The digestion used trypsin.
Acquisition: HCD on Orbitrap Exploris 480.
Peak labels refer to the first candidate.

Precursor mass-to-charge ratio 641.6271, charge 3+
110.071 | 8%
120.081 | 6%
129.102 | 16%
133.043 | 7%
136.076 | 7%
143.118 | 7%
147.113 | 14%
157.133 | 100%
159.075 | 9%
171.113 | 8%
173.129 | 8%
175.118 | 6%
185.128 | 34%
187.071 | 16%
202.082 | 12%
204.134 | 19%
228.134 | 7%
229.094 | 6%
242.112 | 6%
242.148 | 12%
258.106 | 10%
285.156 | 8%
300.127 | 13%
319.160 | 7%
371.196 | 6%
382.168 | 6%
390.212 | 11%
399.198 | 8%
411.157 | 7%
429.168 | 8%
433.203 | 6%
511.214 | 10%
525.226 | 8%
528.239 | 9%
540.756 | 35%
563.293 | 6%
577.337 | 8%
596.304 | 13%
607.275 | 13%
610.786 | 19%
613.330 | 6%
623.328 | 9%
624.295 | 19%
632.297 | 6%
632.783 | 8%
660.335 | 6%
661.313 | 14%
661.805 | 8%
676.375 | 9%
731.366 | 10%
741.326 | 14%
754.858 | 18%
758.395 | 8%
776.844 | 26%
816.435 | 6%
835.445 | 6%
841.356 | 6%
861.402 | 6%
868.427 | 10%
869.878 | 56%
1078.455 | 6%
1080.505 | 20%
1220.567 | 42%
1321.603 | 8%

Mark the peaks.
m/z 147.113: y(1) +K
m/z 390.212: y(3) +GW
m/z 758.395: y(6) +RPD
m/z 1220.567: y(10)
m/z 610.786: y(10) 2+
m/z 661.313: y(11) 2+ +T
m/z 741.326: y(12) 2+ +C[Carbamidomethyl]
m/z 776.844: y(13) 2+ +A
m/z 869.878: y(15) 2+ +GE
m/z 185.128: b(2) +AL
m/z 242.148: b(3) +G
m/z 371.196: b(4) +E
m/z 129.102: y(1)-H2O
m/z 157.133: a(2)
m/z 143.118: int. LG-CO
m/z 159.075: int. GE-CO
m/z 171.113: int. LG
m/z 187.071: int. GE
m/z 258.106: int. GEA
m/z 133.043: immonium C(cam)
m/z 136.076: immonium Y

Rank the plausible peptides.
{"ALGEAC[Carbamidomethyl]TPSYDRPDGWK": "high"}

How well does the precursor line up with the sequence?
Error -1.8 ppm vs. calculated m/z 641.6282.

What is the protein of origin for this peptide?
histidine kinase (RL0030, Q1MNC7, Rhizobium johnstonii), residues 543 to 559.

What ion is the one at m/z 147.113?
The identity of the m/z 147.113 peak is y(1): the last residue (K), charge 1+.